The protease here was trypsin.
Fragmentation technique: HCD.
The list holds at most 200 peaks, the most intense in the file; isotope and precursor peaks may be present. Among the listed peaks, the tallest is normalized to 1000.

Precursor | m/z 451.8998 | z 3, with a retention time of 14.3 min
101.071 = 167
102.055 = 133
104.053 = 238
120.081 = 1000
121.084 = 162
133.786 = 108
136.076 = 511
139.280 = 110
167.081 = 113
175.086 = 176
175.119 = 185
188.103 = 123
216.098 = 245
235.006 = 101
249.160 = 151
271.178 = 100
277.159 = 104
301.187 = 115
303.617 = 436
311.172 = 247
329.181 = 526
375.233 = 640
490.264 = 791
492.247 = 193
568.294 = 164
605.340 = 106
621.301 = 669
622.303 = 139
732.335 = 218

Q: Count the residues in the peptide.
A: Residue count: 11.

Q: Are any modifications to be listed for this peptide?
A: Yes. Mods: deamidation on N8.

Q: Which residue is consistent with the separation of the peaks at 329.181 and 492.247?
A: Between the peaks lies a gap of 163.066, matching tyrosine (Y), for which the residue mass is 163.063.

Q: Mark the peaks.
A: 175.119 -> y1 +R; 375.233 -> y3 +SL; 490.264 -> y4 +N(deam); 621.301 -> y5 +M; 216.098 -> b2 +NT; 329.181 -> b3 +L; 492.247 -> b4 +Y; 271.178 -> y2-17; 732.335 -> y6-17; 311.172 -> b3-18; 188.103 -> a2; 301.187 -> a3; 101.071 -> immonium Q; 104.053 -> immonium M; 136.076 -> immonium Y; 622.303 -> y5+i

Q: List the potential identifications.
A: NTLYLQMN(deam)SLR
Reliability: near certain
Other candidates: none

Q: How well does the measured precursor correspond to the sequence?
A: The expected m/z is 451.8992, making the error +1.3 ppm.

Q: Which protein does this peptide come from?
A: Immunoglobulin heavy variable 3-30-5 (IGHV3-30-5, P0DP03), residues 96 to 106 (not unique: other genes encoding it, 7).